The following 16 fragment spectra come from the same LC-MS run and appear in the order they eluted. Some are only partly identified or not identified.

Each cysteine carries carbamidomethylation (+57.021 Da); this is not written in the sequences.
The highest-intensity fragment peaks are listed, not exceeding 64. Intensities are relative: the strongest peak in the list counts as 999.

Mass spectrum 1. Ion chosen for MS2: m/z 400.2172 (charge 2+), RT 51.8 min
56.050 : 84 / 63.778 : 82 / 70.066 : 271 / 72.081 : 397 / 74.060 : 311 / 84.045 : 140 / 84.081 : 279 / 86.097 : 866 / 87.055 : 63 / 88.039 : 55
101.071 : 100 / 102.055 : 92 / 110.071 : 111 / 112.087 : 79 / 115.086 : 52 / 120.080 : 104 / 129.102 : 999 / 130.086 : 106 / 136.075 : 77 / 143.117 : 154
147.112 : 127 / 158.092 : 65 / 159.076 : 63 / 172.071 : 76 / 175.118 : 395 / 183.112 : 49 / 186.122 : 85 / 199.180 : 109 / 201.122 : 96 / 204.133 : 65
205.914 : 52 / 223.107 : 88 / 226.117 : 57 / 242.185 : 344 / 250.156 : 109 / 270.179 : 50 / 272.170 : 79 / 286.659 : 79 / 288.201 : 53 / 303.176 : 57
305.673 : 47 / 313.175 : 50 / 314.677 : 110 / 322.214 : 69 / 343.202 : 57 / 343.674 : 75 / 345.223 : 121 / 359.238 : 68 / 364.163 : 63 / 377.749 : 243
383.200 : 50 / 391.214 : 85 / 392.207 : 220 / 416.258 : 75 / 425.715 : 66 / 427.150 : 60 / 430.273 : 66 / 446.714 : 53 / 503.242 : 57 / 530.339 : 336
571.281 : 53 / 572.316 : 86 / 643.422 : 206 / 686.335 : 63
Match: none found

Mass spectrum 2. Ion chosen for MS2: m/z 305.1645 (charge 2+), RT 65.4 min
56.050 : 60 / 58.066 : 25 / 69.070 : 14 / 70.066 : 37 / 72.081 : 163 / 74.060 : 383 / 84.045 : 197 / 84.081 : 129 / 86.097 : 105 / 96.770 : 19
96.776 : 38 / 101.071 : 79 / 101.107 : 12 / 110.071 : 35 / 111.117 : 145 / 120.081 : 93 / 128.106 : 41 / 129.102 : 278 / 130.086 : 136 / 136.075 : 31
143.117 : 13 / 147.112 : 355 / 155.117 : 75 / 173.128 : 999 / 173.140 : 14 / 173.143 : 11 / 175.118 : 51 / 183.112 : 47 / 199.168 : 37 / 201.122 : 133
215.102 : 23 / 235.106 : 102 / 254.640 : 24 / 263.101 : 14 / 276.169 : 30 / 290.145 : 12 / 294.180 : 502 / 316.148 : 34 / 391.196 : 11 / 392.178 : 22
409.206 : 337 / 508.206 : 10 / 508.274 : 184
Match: no confident match

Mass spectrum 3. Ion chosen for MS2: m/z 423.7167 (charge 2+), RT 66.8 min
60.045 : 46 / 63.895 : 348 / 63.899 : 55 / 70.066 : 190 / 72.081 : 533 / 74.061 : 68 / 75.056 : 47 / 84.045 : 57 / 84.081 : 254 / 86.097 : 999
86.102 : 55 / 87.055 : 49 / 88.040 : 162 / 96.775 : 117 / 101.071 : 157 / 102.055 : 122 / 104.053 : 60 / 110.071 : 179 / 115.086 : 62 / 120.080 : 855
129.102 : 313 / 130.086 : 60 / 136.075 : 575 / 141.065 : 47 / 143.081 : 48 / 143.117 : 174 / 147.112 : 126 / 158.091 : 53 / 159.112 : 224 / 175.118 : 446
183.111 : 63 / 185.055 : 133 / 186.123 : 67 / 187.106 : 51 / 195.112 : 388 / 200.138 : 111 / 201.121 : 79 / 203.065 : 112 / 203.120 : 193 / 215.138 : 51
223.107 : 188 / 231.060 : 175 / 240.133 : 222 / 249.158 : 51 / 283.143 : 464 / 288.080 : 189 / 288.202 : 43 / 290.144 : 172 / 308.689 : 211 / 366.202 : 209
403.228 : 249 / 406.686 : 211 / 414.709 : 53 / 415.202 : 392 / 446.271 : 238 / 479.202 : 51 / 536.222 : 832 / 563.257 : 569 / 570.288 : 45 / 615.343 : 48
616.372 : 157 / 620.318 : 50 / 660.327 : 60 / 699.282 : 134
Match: no confident match

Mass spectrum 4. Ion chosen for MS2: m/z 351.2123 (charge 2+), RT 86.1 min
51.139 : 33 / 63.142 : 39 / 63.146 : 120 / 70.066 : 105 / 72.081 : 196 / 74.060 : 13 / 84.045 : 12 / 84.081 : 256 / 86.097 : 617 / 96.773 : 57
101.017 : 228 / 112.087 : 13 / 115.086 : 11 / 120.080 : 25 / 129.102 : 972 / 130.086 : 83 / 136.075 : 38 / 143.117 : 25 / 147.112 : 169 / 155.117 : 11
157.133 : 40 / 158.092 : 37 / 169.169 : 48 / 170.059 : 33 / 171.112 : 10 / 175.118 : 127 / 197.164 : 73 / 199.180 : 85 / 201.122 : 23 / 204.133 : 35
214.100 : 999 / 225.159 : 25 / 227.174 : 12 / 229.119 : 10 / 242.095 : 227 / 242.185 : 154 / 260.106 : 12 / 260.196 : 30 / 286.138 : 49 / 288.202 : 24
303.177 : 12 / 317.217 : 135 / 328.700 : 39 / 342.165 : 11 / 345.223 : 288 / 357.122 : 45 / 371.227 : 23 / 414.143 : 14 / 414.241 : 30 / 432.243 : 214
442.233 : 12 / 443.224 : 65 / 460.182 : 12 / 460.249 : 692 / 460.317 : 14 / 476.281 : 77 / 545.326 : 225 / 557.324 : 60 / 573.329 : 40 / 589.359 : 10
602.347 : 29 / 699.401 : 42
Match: VGTPSLK
Confidence: toss-up
Ion assignments:
51.139 : 33 ? / 63.142 : 39 ? / 63.146 : 120 ? / 70.066 : 105 immonium P / 72.081 : 196 immonium V / 74.060 : 13 immonium T / 84.045 : 12 ? / 84.081 : 256 immonium K-NH3 / 86.097 : 617 immonium L/I / 96.773 : 57 ?
101.017 : 228 ? / 112.087 : 13 ? / 115.086 : 11 ? / 120.080 : 25 ? / 129.102 : 972 a2 / 130.086 : 83 y1-NH3 / 136.075 : 38 ? / 143.117 : 25 ? / 147.112 : 169 y1 / 155.117 : 11 ?
157.133 : 40 ? / 158.092 : 37 ? / 169.169 : 48 ? / 170.059 : 33 ? / 171.112 : 10 ? / 175.118 : 127 ? / 197.164 : 73 ? / 199.180 : 85 ? / 201.122 : 23 ? / 204.133 : 35 ?
214.100 : 999 ? / 225.159 : 25 ? / 227.174 : 12 ? / 229.119 : 10 ? / 242.095 : 227 ? / 242.185 : 154 y2-H2O / 260.106 : 12 ? / 260.196 : 30 y2 / 286.138 : 49 int TPS / 288.202 : 24 ?
303.177 : 12 ? / 317.217 : 135 ? / 328.700 : 39 ? / 342.165 : 11 ? / 345.223 : 288 ? / 357.122 : 45 ? / 371.227 : 23 ? / 414.143 : 14 ? / 414.241 : 30 ? / 432.243 : 214 ?
442.233 : 12 ? / 443.224 : 65 ? / 460.182 : 12 ? / 460.249 : 692 ? / 460.317 : 14 ? / 476.281 : 77 ? / 545.326 : 225 y5 / 557.324 : 60 ? / 573.329 : 40 ? / 589.359 : 10 ?
602.347 : 29 y6 / 699.401 : 42 ?

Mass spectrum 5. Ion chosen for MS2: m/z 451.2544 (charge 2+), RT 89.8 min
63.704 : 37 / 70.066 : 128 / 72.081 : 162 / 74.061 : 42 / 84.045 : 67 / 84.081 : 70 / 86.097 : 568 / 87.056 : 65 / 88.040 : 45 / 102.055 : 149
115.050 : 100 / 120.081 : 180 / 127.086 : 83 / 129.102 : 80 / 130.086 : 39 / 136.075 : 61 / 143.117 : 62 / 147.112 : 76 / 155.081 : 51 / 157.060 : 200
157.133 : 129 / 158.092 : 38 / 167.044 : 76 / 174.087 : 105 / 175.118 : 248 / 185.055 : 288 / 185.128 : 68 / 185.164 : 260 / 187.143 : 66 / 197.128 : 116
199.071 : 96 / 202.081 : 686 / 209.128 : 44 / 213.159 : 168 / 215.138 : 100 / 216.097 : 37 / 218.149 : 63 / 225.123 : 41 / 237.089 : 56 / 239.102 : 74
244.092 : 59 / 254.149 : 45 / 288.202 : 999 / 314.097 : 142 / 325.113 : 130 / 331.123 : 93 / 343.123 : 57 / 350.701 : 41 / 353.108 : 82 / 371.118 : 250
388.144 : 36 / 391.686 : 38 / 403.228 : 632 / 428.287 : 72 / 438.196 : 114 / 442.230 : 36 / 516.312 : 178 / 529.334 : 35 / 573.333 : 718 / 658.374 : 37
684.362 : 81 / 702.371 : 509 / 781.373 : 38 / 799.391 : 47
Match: no peptide assigned
Some peaks fit a peptide that may have been co-isolated: SNEGIDLR, charge 2, m/z 452.23; its peaks: y1 175.118, b2 202.081, y2 288.202, b3 331.123, b4 388.144, y3 403.228, y4 516.312, y5 573.333

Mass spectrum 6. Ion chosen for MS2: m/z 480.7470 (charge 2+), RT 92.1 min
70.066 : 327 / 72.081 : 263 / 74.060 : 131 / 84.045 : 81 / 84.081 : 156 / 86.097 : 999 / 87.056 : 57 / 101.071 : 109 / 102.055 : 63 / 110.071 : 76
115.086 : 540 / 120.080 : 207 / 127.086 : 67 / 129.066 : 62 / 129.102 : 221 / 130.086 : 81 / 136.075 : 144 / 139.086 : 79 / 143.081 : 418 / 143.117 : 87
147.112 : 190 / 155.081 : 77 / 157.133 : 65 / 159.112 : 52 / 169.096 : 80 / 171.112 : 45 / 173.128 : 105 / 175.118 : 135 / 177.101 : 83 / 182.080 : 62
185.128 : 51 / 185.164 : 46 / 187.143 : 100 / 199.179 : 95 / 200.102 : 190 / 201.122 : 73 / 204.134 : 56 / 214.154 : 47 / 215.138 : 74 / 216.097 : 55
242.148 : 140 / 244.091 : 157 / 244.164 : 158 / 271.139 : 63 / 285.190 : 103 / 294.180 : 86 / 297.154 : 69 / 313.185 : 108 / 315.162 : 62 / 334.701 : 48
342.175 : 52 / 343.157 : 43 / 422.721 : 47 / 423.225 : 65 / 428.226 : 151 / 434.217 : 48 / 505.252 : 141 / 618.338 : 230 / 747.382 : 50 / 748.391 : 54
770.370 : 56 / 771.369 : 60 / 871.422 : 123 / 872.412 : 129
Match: GDAVIAVCR
Confidence: likely
Ion assignments:
70.066 : 327 ? / 72.081 : 263 immonium V / 74.060 : 131 ? / 84.045 : 81 ? / 84.081 : 156 ? / 86.097 : 999 immonium L/I / 87.056 : 57 ? / 101.071 : 109 ? / 102.055 : 63 ? / 110.071 : 76 ?
115.086 : 540 ? / 120.080 : 207 ? / 127.086 : 67 ? / 129.066 : 62 ? / 129.102 : 221 ? / 130.086 : 81 ? / 136.075 : 144 ? / 139.086 : 79 ? / 143.081 : 418 ? / 143.117 : 87 ?
147.112 : 190 ? / 155.081 : 77 ? / 157.133 : 65 ? / 159.112 : 52 ? / 169.096 : 80 ? / 171.112 : 45 ? / 173.128 : 105 ? / 175.118 : 135 y1 / 177.101 : 83 ? / 182.080 : 62 ?
185.128 : 51 ? / 185.164 : 46 ? / 187.143 : 100 ? / 199.179 : 95 ? / 200.102 : 190 ? / 201.122 : 73 ? / 204.134 : 56 ? / 214.154 : 47 ? / 215.138 : 74 ? / 216.097 : 55 a3
242.148 : 140 ? / 244.091 : 157 b3 / 244.164 : 158 ? / 271.139 : 63 ? / 285.190 : 103 ? / 294.180 : 86 ? / 297.154 : 69 ? / 313.185 : 108 ? / 315.162 : 62 a4 / 334.701 : 48 ?
342.175 : 52 ? / 343.157 : 43 b4 / 422.721 : 47 ? / 423.225 : 65 ? / 428.226 : 151 ? / 434.217 : 48 y3 / 505.252 : 141 y4 / 618.338 : 230 y5 / 747.382 : 50 ? / 748.391 : 54 ?
770.370 : 56 ? / 771.369 : 60 ? / 871.422 : 123 ? / 872.412 : 129 ?

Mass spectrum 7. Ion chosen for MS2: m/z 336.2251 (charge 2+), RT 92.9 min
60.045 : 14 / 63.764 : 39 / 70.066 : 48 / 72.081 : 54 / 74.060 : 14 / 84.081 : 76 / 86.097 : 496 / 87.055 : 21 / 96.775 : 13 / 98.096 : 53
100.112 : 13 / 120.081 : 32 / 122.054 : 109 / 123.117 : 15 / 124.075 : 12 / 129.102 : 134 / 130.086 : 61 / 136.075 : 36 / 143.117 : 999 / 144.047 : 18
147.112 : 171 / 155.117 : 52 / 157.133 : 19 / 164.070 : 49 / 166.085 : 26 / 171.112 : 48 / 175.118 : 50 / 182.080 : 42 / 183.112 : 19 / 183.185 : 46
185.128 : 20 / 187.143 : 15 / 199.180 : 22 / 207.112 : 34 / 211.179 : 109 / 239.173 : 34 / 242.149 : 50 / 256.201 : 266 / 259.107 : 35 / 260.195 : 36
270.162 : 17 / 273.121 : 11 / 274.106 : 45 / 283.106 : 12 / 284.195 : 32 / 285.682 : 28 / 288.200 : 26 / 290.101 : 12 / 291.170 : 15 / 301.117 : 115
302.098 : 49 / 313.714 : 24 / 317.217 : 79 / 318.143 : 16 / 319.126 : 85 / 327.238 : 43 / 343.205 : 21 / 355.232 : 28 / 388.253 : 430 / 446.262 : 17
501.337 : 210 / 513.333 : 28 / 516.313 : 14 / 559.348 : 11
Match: VAAIGIK
Confidence: toss-up
Ion assignments:
60.045 : 14 ? / 63.764 : 39 ? / 70.066 : 48 ? / 72.081 : 54 immonium V / 74.060 : 14 ? / 84.081 : 76 immonium K-NH3 / 86.097 : 496 immonium L/I / 87.055 : 21 ? / 96.775 : 13 ? / 98.096 : 53 ?
100.112 : 13 ? / 120.081 : 32 ? / 122.054 : 109 ? / 123.117 : 15 ? / 124.075 : 12 ? / 129.102 : 134 y1-H2O / 130.086 : 61 y1-NH3 / 136.075 : 36 ? / 143.117 : 999 a2 / 144.047 : 18 ?
147.112 : 171 y1 / 155.117 : 52 ? / 157.133 : 19 int AI-CO / 164.070 : 49 ? / 166.085 : 26 ? / 171.112 : 48 b2 / 175.118 : 50 ? / 182.080 : 42 ? / 183.112 : 19 ? / 183.185 : 46 ?
185.128 : 20 int AI / 187.143 : 15 ? / 199.180 : 22 ? / 207.112 : 34 ? / 211.179 : 109 ? / 239.173 : 34 ? / 242.149 : 50 b3 / 256.201 : 266 ? / 259.107 : 35 ? / 260.195 : 36 y2
270.162 : 17 ? / 273.121 : 11 ? / 274.106 : 45 ? / 283.106 : 12 ? / 284.195 : 32 int IGI / 285.682 : 28 ? / 288.200 : 26 ? / 290.101 : 12 ? / 291.170 : 15 ? / 301.117 : 115 ?
302.098 : 49 ? / 313.714 : 24 ? / 317.217 : 79 y3 / 318.143 : 16 ? / 319.126 : 85 ? / 327.238 : 43 a4 / 343.205 : 21 ? / 355.232 : 28 b4 / 388.253 : 430 ? / 446.262 : 17 ?
501.337 : 210 y5 / 513.333 : 28 ? / 516.313 : 14 ? / 559.348 : 11 ?

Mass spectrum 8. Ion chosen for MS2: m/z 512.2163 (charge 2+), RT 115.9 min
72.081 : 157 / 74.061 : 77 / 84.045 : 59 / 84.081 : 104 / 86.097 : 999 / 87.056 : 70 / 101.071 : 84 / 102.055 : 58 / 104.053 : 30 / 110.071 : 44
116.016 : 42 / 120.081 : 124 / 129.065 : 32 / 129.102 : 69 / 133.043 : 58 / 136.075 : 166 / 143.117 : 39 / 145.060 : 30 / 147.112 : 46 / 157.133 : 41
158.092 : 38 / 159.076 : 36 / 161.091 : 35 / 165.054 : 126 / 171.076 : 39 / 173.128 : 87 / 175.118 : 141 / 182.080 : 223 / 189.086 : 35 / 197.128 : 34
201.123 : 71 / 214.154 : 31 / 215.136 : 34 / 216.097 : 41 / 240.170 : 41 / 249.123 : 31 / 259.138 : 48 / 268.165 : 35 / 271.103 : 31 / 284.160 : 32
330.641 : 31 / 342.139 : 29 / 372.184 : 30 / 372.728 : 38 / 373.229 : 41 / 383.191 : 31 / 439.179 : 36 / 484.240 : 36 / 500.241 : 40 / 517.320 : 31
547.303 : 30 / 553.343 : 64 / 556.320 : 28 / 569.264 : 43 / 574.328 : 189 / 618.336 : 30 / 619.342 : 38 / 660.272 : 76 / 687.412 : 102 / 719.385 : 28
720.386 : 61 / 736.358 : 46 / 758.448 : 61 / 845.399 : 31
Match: none found

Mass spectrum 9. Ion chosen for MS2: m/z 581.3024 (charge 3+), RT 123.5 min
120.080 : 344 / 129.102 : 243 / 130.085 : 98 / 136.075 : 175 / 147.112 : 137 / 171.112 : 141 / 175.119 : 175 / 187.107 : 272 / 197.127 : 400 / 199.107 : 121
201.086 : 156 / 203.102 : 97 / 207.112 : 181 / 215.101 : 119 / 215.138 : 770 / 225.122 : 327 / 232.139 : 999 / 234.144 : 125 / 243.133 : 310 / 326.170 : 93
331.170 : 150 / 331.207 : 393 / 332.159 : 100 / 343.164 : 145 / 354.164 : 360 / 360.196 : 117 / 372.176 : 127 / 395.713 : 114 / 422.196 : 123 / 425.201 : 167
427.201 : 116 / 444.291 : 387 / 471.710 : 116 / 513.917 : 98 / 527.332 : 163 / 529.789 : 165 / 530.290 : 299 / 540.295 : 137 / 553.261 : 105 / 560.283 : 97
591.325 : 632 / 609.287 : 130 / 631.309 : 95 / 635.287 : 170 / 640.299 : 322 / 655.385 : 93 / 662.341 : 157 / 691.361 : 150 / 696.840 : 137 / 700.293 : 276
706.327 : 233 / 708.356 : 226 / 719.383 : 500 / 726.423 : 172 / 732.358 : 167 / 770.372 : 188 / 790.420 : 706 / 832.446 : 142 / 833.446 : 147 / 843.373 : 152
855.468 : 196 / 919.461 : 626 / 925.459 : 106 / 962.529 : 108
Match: no reliable match

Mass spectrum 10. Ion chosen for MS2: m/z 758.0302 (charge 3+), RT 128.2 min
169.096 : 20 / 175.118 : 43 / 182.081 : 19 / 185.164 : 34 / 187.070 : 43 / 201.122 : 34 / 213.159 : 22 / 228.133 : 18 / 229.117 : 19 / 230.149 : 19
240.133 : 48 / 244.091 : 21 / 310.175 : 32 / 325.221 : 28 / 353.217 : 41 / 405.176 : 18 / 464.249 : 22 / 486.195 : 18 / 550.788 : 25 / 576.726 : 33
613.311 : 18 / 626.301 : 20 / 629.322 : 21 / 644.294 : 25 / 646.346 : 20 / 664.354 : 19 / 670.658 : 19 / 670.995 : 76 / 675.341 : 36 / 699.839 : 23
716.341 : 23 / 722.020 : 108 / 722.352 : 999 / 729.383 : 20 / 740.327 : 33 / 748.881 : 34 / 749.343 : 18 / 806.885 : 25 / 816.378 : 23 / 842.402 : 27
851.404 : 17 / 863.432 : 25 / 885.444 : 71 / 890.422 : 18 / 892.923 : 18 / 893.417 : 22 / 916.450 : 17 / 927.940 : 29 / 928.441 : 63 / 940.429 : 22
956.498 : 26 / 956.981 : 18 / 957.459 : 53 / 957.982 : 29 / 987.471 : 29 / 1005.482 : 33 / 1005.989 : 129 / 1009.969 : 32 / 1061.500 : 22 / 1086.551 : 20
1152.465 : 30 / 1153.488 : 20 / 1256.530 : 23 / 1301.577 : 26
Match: no peptide assigned

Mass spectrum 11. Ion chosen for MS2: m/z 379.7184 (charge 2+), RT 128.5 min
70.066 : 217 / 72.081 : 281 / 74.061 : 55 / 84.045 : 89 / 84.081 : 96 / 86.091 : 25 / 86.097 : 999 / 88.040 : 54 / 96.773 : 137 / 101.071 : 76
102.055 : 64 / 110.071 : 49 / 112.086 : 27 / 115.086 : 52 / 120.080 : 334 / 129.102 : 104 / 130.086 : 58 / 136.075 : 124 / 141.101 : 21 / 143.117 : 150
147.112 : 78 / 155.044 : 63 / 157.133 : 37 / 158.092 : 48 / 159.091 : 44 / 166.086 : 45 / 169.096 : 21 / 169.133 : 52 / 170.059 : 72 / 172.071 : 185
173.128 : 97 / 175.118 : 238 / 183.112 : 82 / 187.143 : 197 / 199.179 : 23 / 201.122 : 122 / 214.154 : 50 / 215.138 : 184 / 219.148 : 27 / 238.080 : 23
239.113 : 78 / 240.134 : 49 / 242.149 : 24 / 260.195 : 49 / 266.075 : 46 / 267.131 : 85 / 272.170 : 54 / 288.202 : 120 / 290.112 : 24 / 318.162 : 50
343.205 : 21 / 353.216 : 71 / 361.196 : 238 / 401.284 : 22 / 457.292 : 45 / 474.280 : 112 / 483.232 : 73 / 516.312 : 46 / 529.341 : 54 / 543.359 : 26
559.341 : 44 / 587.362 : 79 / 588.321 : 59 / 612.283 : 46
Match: unknown

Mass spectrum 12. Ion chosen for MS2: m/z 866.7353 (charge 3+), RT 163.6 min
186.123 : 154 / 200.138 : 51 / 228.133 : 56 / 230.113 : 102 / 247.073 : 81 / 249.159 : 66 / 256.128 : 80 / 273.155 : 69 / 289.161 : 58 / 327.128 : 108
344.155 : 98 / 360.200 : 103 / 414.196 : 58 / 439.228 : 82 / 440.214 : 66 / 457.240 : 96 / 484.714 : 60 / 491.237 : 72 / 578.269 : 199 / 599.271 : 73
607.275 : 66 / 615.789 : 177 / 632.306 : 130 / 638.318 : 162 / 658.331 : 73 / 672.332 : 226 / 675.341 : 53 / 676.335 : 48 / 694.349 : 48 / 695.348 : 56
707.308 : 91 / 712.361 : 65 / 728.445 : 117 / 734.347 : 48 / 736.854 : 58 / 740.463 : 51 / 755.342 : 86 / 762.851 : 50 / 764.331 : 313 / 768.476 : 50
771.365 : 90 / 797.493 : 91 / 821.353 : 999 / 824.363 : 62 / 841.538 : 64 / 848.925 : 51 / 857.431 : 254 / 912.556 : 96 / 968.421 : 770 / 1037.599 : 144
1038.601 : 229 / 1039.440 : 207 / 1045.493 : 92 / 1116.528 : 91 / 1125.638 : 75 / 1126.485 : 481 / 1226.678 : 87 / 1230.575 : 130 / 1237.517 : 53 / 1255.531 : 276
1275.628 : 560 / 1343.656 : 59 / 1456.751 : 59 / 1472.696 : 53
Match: no confident match

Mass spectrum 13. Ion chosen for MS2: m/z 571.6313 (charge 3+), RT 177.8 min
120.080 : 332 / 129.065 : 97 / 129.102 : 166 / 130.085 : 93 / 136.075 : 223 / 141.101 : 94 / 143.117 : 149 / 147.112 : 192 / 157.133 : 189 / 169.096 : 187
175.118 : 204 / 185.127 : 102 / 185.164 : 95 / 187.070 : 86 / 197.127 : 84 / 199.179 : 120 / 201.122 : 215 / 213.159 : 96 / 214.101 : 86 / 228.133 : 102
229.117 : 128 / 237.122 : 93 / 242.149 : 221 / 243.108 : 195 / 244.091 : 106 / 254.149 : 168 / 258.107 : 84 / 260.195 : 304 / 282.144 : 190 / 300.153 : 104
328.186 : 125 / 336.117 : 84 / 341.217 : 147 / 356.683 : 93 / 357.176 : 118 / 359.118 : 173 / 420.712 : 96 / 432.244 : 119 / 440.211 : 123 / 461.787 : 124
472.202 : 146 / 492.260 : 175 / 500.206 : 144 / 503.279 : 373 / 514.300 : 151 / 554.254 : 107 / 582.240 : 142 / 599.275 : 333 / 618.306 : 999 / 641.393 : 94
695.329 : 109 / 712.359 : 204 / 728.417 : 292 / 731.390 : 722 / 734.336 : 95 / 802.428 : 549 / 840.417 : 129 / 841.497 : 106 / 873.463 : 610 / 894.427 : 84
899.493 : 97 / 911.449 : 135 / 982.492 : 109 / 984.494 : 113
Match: unknown

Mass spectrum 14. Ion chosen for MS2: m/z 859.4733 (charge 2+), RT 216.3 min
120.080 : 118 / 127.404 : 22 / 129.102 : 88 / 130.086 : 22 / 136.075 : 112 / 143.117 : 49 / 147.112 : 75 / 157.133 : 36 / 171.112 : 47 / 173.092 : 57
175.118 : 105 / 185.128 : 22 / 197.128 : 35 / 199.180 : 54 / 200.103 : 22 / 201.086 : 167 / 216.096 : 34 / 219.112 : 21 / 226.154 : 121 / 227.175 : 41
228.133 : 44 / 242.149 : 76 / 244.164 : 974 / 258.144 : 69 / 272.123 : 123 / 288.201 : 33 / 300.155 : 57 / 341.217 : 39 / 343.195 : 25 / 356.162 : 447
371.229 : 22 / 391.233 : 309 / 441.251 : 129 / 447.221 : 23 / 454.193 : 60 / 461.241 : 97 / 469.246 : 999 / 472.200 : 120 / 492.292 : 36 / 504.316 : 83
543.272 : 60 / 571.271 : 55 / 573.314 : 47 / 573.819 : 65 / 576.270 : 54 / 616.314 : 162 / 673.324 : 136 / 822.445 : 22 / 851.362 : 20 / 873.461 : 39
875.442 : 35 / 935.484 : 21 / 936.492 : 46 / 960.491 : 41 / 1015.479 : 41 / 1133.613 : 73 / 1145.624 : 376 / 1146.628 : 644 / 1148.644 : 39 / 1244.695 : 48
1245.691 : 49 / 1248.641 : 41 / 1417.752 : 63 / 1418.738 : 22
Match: no reliable match

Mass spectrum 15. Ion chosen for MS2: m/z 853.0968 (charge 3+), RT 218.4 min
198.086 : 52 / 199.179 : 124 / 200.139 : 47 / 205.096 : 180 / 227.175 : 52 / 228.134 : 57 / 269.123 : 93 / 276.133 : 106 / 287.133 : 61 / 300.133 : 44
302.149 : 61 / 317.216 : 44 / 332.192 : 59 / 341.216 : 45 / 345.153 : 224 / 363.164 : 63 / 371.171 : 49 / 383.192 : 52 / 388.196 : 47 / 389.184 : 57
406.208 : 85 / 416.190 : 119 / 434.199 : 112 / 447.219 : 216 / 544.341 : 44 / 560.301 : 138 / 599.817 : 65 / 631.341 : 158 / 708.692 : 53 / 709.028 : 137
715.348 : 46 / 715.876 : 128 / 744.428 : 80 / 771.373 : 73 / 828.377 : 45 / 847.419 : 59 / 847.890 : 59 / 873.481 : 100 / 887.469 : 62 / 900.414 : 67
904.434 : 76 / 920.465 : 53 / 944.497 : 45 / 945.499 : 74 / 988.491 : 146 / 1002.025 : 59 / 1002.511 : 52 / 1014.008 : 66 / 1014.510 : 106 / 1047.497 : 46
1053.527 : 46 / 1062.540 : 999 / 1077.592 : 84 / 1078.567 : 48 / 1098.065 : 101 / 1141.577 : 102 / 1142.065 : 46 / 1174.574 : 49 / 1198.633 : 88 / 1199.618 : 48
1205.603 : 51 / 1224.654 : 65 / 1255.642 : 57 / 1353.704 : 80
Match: no peptide assigned

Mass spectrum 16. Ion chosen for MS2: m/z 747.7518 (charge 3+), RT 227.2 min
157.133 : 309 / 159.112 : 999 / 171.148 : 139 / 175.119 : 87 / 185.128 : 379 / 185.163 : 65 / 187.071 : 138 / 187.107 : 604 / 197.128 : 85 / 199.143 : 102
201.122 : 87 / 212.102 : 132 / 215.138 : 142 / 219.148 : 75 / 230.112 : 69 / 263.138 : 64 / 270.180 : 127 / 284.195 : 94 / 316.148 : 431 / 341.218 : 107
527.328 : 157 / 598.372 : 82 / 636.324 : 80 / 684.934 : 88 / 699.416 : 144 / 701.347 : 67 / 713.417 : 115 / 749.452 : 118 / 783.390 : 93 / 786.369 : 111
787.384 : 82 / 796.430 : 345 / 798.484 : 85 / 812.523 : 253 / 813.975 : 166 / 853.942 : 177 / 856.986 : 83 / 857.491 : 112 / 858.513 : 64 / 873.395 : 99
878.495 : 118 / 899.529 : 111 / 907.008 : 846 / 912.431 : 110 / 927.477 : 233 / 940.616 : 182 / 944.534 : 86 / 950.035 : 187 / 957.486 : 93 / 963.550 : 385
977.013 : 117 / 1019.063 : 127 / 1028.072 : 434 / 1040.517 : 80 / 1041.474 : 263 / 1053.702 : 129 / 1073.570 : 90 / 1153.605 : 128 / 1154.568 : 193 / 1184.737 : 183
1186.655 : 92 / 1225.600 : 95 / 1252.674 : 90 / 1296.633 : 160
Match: SVELGEEEALMIKPLGLLTAK
Confidence: very likely
Mods: none
Error: -0.1 ppm
Intensity explained: 56%
Ion assignments:
157.133 : 309 int AL-CO / 159.112 : 999 a2 / 171.148 : 139 ? / 175.119 : 87 ? / 185.128 : 379 int AL / 185.163 : 65 ? / 187.071 : 138 int GE / 187.107 : 604 b2 / 197.128 : 85 int LT-H2O / 199.143 : 102 ?
201.122 : 87 y2-NH3 / 212.102 : 132 ? / 215.138 : 142 int LT / 219.148 : 75 ? / 230.112 : 69 ? / 263.138 : 64 ? / 270.180 : 127 ? / 284.195 : 94 int LGL / 316.148 : 431 b3 / 341.218 : 107 ?
527.328 : 157 ? / 598.372 : 82 ? / 636.324 : 80 ? / 684.934 : 88 y13²⁺ / 699.416 : 144 ? / 701.347 : 67 ? / 713.417 : 115 ? / 749.452 : 118 y14²⁺ / 783.390 : 93 ? / 786.369 : 111 ?
787.384 : 82 ? / 796.430 : 345 ? / 798.484 : 85 ? / 812.523 : 253 y8 / 813.975 : 166 y15²⁺ / 853.942 : 177 ? / 856.986 : 83 ? / 857.491 : 112 ? / 858.513 : 64 ? / 873.395 : 99 ?
878.495 : 118 y16²⁺ / 899.529 : 111 ? / 907.008 : 846 y17²⁺ / 912.431 : 110 ? / 927.477 : 233 ? / 940.616 : 182 y9 / 944.534 : 86 ? / 950.035 : 187 ? / 957.486 : 93 ? / 963.550 : 385 y18²⁺
977.013 : 117 ? / 1019.063 : 127 y19-H2O²⁺ / 1028.072 : 434 y19²⁺ / 1040.517 : 80 ? / 1041.474 : 263 ? / 1053.702 : 129 y10 / 1073.570 : 90 ? / 1153.605 : 128 ? / 1154.568 : 193 ? / 1184.737 : 183 y11
1186.655 : 92 ? / 1225.600 : 95 ? / 1252.674 : 90 ? / 1296.633 : 160 ?

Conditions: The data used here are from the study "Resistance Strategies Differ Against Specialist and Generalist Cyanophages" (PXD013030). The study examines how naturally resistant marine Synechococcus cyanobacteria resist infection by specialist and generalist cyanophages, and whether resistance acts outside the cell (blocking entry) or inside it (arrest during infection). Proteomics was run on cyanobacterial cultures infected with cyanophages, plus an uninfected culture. Sample details: organism: Synechococcus; treatment: cyanophage infection. The protein sample was treated with trypsin for digestion. Fragmentation was carried out by HCD, with Q Exactive as the instrument.